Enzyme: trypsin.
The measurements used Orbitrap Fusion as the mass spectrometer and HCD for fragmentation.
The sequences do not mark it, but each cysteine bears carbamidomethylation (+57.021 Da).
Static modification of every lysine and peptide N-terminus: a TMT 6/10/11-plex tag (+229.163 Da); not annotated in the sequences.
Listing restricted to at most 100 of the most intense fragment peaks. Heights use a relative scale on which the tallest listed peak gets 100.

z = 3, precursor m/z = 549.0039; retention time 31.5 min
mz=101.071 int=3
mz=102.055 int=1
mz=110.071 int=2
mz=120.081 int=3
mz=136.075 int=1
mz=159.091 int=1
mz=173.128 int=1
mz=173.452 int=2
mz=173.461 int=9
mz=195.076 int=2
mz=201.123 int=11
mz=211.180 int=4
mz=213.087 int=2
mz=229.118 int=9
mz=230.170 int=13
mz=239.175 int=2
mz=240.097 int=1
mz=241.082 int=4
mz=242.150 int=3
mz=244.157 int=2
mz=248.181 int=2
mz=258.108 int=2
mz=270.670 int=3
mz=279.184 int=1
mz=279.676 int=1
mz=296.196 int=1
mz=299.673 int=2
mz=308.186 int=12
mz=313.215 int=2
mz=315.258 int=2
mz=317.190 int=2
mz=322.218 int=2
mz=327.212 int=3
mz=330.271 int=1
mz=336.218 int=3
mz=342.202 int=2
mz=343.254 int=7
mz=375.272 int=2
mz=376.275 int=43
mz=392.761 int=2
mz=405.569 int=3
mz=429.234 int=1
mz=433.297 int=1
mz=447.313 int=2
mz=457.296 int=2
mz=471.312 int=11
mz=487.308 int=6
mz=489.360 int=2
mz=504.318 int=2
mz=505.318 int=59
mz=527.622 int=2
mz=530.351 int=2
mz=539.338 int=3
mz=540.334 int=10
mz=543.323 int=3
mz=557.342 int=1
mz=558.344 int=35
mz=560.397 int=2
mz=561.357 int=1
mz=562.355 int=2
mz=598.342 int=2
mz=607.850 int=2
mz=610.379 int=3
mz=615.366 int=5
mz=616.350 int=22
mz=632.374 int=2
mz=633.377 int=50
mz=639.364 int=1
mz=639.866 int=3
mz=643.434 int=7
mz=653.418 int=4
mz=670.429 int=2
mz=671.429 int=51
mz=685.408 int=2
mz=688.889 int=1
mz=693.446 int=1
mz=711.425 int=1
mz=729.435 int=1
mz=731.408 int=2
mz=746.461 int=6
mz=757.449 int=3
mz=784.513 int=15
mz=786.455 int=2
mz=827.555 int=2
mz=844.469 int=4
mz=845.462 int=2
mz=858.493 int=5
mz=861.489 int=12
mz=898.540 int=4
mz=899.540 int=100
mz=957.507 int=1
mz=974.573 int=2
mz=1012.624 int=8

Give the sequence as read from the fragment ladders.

In neutral form, the 3+ precursor at m/z 549.0039 has a mass of 1643.990 Da.

y series from the C-terminal end, starting value H2O + H+ (19.018):
y1 376.275: +357.257 = K(+229.16)
y2 505.318: +129.043 = E
y3 633.377: +128.059 = Q
y4 746.461: +113.084 = L/I
y5 861.489: +115.028 = D
y6 974.573: +113.084 = L/I
Difference between MH+ and the last y ion: 670.42 = a gap, not read here

b series, read from the N-terminus, beginning at a proton (1.007):
b1 343.254: +342.247 = L/I with the terminal +229.16
b2 471.312: +128.058 = Q
b3 558.344: +87.032 = S
b4 671.429: +113.085 = L/I
b5 784.513: +113.084 = L/I
b6 899.540: +115.027 = D
b7 1012.624: +113.084 = L/I
Between the last b ion and the whole peptide (MH+ - H2O): 614.36 = a gap, not read here

The matching sequence is IQSLLDIQEK, which has a calculated mass of 1643.986 Da. Telling L from I takes more than these masses.

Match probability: 0.99
Interpreted peaks: 101.071 = imm. Q, 102.055 = imm. E, 173.128 = SL-CO internal, 201.123 = SL internal, 229.118 = LD internal, 230.170 = cleaved tag, 240.097 = QE-H2O internal, 242.150 = IQ internal, 244.157 = y2-H2O(2+), 258.108 = QE internal, 308.186 = y3-H2O(2+), 315.258 = a1, 317.190 = y3(2+), 342.202 = LLD internal, 343.254 = b1, 376.275 = y1, 429.234 = SLLD internal, 471.312 = b2, 487.308 = y2-H2O, 505.318 = y2, 530.351 = a3, 540.334 = b3-H2O, 543.323 = parent-NH3(3+), 558.344 = b3, 615.366 = y3-H2O, 616.350 = y3-NH3, 633.377 = y3, 643.434 = a4, 653.418 = b4-H2O, 671.429 = b4, 729.435 = y4-NH3, 746.461 = y4, 784.513 = b5, 844.469 = y5-NH3, 861.489 = y5, 899.540 = b6, 974.573 = y6, 1012.624 = b7